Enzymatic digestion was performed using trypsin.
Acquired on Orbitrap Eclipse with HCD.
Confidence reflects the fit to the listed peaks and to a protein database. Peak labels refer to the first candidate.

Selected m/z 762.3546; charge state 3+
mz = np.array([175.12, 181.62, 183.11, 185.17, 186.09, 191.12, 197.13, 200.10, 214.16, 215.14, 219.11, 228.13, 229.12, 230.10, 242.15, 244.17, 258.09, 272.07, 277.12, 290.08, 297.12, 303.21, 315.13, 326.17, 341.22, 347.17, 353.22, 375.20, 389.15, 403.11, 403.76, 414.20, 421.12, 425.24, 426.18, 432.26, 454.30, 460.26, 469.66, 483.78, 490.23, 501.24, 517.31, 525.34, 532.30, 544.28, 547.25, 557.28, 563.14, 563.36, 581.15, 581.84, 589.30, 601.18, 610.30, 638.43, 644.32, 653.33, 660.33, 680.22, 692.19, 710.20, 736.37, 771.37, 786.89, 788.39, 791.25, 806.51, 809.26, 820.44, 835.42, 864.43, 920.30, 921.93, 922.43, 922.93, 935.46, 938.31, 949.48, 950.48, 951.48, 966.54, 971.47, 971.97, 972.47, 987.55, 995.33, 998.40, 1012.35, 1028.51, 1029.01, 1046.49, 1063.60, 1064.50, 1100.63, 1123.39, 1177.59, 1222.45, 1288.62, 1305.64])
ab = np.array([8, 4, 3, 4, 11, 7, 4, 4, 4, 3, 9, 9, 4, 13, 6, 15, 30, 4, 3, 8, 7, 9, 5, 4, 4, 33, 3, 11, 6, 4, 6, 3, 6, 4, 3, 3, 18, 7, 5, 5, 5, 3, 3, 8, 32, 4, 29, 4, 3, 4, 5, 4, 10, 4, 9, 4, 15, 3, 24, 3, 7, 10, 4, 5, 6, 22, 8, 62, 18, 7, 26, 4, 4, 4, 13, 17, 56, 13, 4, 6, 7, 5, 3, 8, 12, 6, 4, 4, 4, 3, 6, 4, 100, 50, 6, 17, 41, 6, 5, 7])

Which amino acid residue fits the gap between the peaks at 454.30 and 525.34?
Taking the difference yields 71.04, in agreement with alanine (A), residue mass 71.04.

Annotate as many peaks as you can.
244.17 y2, 454.30 y4, 525.34 y5, 638.43 y6, 806.51 y8, 403.76 y8 2+, 966.54 y9, 483.78 y9 2+, 1063.60 y10, 532.30 y10 2+, 581.84 y11 2+, 290.08 b2, 421.12 b3, 581.15 b4, 710.20 b5, 809.26 b6, 938.31 b7, 995.33 b8, 1123.39 b9, 1222.45 b10, 272.07 b2-H2O, 403.11 b3-H2O, 563.14 b4-H2O, 692.19 b5-H2O, 791.25 b6-H2O, 920.30 b7-H2O, 297.12 int EGQ-H2O, 315.13 int EGQ, 353.22 int PALA, 389.15 int C[Carbamidomethyl]EV, 414.20 int VEGQ, 426.18 int PC[Carbamidomethyl]PA, 563.36 int PALAPL, 610.30 int PC[Carbamidomethyl]PALA

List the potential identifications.
EC[Carbamidomethyl]MC[Carbamidomethyl]EVEGQVPC[Carbamidomethyl]PALAPLPK
Conf.: near certain, 99%
Also possible: none found

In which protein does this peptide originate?
Small ribosomal subunit protein mS25 (I79_000331, G3GS24), residues 183 to 202 (not unique: other genes encoding it, 1).

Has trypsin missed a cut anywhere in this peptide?
No.